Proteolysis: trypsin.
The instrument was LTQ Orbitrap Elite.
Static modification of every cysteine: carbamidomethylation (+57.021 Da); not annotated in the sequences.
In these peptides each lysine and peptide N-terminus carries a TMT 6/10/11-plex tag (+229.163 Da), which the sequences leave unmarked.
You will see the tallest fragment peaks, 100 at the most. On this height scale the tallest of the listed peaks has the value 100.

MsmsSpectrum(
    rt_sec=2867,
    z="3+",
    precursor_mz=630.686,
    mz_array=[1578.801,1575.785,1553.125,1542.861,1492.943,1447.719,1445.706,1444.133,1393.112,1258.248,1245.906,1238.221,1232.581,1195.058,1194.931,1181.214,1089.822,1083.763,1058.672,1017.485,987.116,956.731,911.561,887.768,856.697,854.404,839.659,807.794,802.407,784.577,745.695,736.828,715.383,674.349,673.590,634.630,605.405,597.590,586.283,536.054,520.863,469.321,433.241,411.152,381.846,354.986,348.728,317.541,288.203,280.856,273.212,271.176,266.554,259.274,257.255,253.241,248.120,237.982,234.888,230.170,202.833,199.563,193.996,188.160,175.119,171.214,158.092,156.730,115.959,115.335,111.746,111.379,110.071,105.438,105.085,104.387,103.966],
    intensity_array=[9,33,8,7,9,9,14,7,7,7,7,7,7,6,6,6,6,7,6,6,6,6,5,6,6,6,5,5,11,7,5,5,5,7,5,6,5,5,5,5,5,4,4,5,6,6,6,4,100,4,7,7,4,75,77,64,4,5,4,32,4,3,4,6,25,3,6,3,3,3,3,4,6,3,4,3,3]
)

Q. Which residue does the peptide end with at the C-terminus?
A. R (arginine).

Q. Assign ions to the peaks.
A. y1-NH3 (158.092); y1 (175.119); cleaved tag (230.170); y2-NH3 (271.176); a1 (273.212); y2 (288.203); y5-NH3 (586.283); y6 (674.349); y7 (802.407); y9 (1017.485); y11 (1232.581)

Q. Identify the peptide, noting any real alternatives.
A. AKSQNTQAEADLR (99%)